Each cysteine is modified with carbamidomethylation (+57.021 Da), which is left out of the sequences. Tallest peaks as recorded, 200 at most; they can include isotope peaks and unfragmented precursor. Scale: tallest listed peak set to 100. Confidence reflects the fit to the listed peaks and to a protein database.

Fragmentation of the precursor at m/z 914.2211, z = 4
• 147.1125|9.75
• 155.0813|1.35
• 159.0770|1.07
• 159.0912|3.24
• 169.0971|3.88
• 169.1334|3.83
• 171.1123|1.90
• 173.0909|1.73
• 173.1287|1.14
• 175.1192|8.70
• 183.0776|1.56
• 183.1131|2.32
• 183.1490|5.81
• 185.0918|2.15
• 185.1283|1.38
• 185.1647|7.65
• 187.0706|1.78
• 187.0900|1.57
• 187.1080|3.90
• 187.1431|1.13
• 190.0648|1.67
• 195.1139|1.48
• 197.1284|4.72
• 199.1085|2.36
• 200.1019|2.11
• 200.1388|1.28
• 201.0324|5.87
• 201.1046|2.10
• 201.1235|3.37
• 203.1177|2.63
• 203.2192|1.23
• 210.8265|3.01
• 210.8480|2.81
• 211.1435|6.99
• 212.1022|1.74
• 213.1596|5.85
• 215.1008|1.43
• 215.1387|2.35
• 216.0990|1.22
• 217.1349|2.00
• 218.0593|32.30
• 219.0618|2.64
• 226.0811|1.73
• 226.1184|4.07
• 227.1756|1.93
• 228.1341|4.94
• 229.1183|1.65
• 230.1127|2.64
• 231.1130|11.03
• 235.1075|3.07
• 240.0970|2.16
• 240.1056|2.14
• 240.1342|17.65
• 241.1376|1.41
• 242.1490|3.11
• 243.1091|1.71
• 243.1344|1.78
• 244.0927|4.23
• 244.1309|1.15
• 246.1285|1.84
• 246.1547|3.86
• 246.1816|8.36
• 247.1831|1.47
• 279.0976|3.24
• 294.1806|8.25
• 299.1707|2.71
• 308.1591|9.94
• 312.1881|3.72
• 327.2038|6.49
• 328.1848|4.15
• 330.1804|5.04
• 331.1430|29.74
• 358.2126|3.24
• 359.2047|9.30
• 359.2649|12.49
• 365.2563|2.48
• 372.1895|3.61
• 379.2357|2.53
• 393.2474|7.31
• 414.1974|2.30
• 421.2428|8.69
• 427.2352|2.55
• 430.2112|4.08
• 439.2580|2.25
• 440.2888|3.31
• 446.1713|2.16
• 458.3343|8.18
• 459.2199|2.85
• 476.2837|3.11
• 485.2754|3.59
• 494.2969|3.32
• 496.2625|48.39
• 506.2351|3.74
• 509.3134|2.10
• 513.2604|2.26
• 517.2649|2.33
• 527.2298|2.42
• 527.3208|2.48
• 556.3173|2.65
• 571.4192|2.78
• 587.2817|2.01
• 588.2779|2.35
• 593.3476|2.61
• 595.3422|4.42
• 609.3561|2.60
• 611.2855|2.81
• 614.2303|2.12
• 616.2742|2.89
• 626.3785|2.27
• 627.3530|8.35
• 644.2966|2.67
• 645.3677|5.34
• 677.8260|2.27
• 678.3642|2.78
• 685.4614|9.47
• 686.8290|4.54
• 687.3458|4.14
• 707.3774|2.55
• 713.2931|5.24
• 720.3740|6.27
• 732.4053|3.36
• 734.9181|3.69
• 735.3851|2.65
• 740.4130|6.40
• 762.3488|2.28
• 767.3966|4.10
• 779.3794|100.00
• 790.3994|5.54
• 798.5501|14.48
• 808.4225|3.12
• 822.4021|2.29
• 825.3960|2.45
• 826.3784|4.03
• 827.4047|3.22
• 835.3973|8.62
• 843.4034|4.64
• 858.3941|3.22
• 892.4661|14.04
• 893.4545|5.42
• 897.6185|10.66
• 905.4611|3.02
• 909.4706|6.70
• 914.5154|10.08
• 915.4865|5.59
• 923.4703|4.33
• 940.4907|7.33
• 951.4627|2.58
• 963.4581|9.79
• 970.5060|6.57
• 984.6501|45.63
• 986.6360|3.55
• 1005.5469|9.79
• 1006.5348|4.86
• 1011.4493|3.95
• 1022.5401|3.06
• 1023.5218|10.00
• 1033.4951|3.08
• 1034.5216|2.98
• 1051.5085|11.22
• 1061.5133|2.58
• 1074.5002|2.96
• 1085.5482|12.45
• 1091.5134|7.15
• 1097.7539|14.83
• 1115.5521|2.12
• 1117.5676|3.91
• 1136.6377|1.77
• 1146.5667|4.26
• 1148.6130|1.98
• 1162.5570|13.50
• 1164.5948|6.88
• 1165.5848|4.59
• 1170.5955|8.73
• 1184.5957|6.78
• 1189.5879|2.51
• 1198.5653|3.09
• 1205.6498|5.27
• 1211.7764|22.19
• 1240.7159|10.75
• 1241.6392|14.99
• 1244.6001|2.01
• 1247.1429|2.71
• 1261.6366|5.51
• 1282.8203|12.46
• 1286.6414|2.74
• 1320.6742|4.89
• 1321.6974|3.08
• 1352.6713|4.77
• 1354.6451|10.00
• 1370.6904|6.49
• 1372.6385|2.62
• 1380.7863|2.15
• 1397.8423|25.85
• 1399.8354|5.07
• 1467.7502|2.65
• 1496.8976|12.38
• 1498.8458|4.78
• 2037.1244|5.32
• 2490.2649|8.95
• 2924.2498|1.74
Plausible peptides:
#1 TPLFSVYDQLPPVVTTWQNFDSLLIPADHPSR: fairly high, 90%
Chemical formula: C170H253N41O49; Calculated mass: 3652.8566 Da; Mass error: -0.4 ppm; Explained intensity: 26%; Cleavages seen: 17 of 31; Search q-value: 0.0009; Neutral mass: 3652.855 Da; Residues whose order the peaks leave open: T1-P2, F4-V6, D8-Q9, P12-N19, S22-L23, P26-A27, P30-S31
Ions assigned: y7 (779.38), y4 (496.26), y8 (892.47), b9 (1051.51), y9 (1005.55), y3 (359.20), y22 (2490.26), y1 (175.12), b6-H2O (627.35), b3-H2O (294.18), internal PPVV (393.25), b10 (1164.59), b7-H2O (790.40), b11 (1261.64), b6 (645.37), y11 (1205.65), y12 (1320.67), internal PPVVTT (595.34), b10-H2O (1146.57), b3 (312.19), internal PPVVT (494.30), immonium W (159.09), internal PLF (358.21), b7 (808.42), b9-H2O (1033.50), y5 (611.29), y13 (1467.75), internal PLFSVY (707.38), b2 (199.11), y7-NH3 (762.35), b11-NH3 (1244.60), a2 (171.11)

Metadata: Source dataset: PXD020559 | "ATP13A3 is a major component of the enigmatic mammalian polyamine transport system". Sampled organism(s): Cricetulus griseus. Proteins were subjected to digestion with trypsin. Spectrometer: Q Exactive HF. Multiply charged fragments may be listed at their singly charged m/z, since the data were charge-deconvoluted.